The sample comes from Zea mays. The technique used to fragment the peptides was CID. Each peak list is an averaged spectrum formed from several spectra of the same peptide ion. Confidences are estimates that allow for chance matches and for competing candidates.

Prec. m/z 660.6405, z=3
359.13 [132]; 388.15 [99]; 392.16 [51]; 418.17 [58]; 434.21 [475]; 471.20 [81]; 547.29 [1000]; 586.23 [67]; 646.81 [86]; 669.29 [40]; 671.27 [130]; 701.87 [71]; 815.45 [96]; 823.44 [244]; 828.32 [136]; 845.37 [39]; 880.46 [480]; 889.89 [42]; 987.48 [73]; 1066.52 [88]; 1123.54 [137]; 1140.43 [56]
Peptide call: NSWGPEWGDAGYILMQR
Certainty: 0.99
Other candidates: n/a
PTMs: none | Explained intensity: 77% | Bonds covered: 9 of 16 | Order not shown by the fragments: N1-S2, G4-E6, D9-A10, Y12-I13, M15-R17
Annotation: y3 434.21 | y4 547.29 | y6 823.44 | y7 880.46 | y9 1066.52 | y10 1123.54 | y15^2 889.89 | b3 388.15 | b6 671.27 | WGD internal 359.13